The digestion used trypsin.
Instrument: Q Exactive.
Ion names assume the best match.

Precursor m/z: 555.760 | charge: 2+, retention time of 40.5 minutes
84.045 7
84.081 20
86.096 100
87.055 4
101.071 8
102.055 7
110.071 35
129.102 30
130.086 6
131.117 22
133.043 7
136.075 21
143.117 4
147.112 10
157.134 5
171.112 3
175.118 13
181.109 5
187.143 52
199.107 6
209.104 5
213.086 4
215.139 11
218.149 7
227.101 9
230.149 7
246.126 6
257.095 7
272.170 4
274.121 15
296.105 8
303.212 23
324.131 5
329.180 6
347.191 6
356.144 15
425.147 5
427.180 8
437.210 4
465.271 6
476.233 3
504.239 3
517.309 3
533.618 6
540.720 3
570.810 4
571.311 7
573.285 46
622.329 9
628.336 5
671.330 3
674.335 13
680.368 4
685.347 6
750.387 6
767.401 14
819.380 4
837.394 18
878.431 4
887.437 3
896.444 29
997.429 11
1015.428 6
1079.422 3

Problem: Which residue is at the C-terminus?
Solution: K, that is, lysine.

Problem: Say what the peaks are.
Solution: 84.045 = E-18 immonium, 84.081 = K-17 immonium, 86.096 = L/I immonium, 102.055 = E immonium, 129.102 = y1-18, 130.086 = y1-17, 133.043 = C(cam) immonium, 136.075 = Y immonium, 147.112 = y1, 218.149 = y2, 246.126 = a2, 274.121 = b2, 329.180 = y3-18, 347.191 = y3, 356.144 = int. PEE, 425.147 = int. C[Carbamidomethyl]YT, 427.180 = int. PEEA, 476.233 = y4, 573.285 = y5, 674.335 = y6, 819.380 = y7-18, 837.394 = y7, 997.429 = y8

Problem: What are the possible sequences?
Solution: IC[Carbamidomethyl]YTPEEAK
Conf.: confident, 99%

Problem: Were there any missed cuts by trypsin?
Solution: None present.

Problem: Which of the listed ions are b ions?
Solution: b2.

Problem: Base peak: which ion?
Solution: The peak at m/z 86.096 is the ion L/I immonium, which here means the immonium ion of leucine or isoleucine.

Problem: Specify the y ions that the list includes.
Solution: y1, y2, y3, y4, y5, y6, y7 and y8.